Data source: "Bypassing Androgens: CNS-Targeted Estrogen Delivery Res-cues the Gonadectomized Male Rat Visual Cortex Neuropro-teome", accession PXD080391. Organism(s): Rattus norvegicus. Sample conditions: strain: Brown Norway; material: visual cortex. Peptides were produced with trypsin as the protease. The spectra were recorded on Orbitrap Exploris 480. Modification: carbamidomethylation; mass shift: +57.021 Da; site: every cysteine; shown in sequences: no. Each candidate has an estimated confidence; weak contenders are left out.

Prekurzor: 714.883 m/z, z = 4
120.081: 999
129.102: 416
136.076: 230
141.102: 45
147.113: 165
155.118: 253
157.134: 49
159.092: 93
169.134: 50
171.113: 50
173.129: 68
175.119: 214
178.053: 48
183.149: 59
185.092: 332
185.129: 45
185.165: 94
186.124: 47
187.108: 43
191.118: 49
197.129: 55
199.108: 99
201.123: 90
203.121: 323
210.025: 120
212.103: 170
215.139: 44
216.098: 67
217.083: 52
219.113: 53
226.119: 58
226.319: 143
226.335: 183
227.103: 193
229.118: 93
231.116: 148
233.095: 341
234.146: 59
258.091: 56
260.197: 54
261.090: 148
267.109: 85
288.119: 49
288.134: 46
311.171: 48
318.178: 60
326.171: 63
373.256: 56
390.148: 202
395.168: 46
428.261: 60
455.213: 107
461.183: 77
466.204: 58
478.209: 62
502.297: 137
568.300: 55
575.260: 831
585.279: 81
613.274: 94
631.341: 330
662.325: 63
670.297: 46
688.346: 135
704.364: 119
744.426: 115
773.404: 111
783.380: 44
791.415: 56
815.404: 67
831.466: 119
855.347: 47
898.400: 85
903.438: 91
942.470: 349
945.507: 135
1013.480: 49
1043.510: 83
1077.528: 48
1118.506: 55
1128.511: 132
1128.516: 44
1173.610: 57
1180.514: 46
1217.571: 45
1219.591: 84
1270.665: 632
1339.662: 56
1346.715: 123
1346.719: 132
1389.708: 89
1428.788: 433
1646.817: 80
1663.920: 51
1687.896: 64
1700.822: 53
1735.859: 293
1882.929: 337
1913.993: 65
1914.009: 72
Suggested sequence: SVKEVTEVAPEVEIPSSAKEDLLTASK (80%) or something else (20%)
Peak labels: y1 (147.11); y2 (234.15); y13 (1346.72); y18 (1914.01); b2 (187.11); b7 (773.40); y1-H2O (129.10)